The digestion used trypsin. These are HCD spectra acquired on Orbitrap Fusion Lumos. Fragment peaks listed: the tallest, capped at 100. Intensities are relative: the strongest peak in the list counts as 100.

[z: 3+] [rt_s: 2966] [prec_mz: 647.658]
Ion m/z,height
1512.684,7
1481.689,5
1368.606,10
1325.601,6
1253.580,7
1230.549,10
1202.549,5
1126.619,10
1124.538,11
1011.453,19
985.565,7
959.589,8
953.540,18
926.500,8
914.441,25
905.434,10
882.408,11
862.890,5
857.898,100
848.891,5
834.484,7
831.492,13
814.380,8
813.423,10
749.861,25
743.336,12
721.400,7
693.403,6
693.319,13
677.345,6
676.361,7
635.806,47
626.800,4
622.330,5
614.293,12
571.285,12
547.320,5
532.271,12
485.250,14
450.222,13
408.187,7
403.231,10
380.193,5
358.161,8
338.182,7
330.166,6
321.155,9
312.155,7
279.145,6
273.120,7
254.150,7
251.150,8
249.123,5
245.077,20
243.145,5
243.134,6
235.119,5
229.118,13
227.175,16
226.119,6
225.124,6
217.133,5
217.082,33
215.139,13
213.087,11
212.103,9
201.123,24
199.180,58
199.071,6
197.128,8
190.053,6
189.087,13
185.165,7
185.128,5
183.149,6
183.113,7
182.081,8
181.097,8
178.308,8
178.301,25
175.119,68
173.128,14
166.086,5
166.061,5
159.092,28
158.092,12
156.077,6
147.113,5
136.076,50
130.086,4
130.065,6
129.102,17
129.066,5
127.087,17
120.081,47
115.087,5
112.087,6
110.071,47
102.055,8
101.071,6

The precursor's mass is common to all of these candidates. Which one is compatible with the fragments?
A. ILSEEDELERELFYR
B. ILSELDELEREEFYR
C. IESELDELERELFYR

Final answer: B, ILSELDELEREEFYR. How many b and y ions match? 8 for A, 14 for B and 6 for C.

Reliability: 99%
Marked peaks:
175.119: y1
338.182: y2
485.250: y3
614.293: y4
743.336: y5
450.222: y6^2+
571.285: y8^2+
635.806: y9^2+
693.319: y10^2+
749.861: y11^2+
814.380: y12^2+
857.898: y13^2+
914.441: y14^2+
227.175: b2
158.092: y1-NH3
321.155: y2-NH3
882.408: y6-NH3
1011.453: y7-NH3
1124.538: y8-NH3
1253.580: y9-NH3
626.800: y9-H2O^2+
1368.606: y10-NH3
1481.689: y11-NH3
848.891: y13-H2O^2+
905.434: y14-H2O^2+
199.180: a2
173.128: internal-LS-CO
183.113: internal-LS-H2O
189.087: internal-SE-CO
199.071: internal-SE-H2O
201.123: internal-LS
215.139: internal-EL-CO
217.082: internal-SE
225.124: internal-EL-H2O
229.118: internal-LD
243.134: internal-EL
245.077: internal-DE
312.155: internal-LSE-H2O
330.166: internal-LSE
358.161: internal-ELD
102.055: imm E
112.087: imm R-NH3
120.081: imm F
136.076: imm Y